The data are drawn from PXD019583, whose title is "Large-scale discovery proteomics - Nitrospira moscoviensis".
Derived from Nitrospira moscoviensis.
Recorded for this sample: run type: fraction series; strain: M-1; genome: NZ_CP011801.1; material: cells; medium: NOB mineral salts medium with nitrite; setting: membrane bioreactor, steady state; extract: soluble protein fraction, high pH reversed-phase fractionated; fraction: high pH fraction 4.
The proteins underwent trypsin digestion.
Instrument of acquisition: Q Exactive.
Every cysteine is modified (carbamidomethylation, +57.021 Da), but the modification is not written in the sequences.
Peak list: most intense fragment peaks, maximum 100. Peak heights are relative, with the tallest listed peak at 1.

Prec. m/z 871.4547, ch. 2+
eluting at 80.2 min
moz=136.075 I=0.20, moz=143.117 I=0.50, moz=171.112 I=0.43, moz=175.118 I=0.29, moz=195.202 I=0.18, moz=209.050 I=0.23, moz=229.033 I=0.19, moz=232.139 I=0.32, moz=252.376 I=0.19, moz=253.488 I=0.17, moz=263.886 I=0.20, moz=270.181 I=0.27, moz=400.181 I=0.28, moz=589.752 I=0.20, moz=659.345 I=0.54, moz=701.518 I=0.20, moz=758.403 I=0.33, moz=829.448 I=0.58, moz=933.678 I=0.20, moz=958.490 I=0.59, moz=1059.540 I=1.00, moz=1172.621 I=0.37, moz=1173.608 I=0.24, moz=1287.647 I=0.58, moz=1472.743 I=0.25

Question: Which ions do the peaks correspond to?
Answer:
175.118  y1
232.139  y2
659.345  y6
829.448  y8
958.490  y9
1059.540  y10
1172.621  y11
1287.647  y12
171.112  b2
270.181  b3
143.117  a2
400.181  internal VGQD

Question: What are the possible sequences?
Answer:
- GIVGQDLTEAVAEQVGR: almost certain, 99%